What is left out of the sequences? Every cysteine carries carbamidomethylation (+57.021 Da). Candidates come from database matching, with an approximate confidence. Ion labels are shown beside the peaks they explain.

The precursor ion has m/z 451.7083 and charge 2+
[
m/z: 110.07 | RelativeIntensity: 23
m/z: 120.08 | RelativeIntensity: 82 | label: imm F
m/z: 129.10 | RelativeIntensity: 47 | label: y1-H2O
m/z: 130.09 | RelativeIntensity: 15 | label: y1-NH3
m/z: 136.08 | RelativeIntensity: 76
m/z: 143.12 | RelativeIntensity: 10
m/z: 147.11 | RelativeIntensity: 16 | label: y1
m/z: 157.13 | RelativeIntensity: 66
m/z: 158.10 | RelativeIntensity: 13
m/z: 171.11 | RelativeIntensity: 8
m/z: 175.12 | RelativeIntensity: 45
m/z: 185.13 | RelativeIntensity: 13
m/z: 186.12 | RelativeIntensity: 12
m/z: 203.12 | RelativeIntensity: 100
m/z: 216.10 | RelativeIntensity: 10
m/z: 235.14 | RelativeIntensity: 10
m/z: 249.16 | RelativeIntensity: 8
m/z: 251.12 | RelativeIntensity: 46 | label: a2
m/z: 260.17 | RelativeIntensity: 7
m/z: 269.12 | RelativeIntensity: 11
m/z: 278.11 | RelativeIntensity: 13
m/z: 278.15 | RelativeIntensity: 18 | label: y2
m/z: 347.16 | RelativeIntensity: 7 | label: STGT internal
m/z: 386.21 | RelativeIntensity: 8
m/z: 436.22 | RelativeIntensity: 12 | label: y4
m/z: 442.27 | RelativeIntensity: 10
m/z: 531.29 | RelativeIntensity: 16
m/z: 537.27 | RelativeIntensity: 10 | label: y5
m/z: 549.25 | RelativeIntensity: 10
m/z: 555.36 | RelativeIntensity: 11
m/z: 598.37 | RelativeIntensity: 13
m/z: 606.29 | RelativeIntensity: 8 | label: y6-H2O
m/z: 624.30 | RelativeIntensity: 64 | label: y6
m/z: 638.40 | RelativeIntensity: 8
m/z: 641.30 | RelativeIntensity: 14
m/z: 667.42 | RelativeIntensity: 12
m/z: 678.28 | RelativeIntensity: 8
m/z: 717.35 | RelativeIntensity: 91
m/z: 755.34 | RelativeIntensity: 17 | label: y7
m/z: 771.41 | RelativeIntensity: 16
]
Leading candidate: FMSTGTMK [99%]
Chemical formula: C38H63N9O12S2 | Theoretical neutral mass: 901.4038 Da | Precursor mass error: -1.9 ppm | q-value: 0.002 | From protein: Succinyl-CoA:coenzyme A transferase (cat1, Q185L6) | Position in protein: 498-505 | Protein's organism: Clostridioides difficile | Precursor neutral mass: 901.402 Da

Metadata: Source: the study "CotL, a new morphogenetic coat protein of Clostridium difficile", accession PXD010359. Taxon: Clostridioides difficile 630. Experimental condition: strain: 630; material: spores; extract: total spore proteins, urea 8 M. Proteolysis was carried out with trypsin. MS instrument: Q Exactive HF | fragmentation: HCD.